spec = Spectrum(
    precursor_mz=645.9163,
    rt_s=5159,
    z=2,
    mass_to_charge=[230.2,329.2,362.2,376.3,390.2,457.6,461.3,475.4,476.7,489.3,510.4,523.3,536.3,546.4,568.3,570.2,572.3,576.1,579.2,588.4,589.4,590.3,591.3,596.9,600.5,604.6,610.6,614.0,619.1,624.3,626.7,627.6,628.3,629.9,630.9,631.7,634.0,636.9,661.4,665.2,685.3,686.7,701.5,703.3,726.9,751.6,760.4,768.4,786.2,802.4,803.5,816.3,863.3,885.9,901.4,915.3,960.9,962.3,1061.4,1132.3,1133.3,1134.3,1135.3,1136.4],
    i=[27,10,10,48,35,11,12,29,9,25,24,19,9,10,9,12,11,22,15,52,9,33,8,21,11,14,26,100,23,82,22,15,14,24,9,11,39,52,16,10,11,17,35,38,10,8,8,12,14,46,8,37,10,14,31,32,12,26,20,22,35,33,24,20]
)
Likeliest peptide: [TMT6plex]-C[Carbamidomethyl]VTILVK[TMT6plex] 99%
Elemental formula: C53[13C]8H109N11[15N]2O14S | Monoisotopic mass: 1289.8147 Da | Explained intensity: 39% | Cleavages seen: 6 of 6 | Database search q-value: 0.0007 | Protein's organism: Homo sapiens | Order not shown by the fragments: none
Peak annotations: y1+ +K[TMT6plex] (376.3), y2+ +V (475.4), y3+ +L (588.4), y4+ +I (701.5), y5+ +T (802.4), y6+ +V (901.4), b1+ +[TMT6plex]-C[Carbamidomethyl] (390.2), b2+ +V (489.3), b3+ +T (590.3), b4+ +I (703.3), b5+ +L (816.3), b6+ +V (915.3), b3-H2O+ (572.3), b4-H2O+ (685.3), a1+ (362.2), a2+ (461.3), prec-H2O++ (636.9), y3+ iso1 (589.4), b3+ iso1 (591.3), y5+ iso1 (803.5)

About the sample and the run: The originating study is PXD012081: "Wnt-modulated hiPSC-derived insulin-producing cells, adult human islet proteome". The biological source of the sample is Homo sapiens. Sample details: run type: fraction series; material: hiPSC-derived pancreatic endocrine cells and adult pancreatic islets (mixed in TMT pool); extract: basic pH reversed-phase peptide fraction. The protease here was trypsin. Instrument used: Orbitrap Fusion. Fragmentation used: CID. Fragment m/z values are accurate only to about 0.5.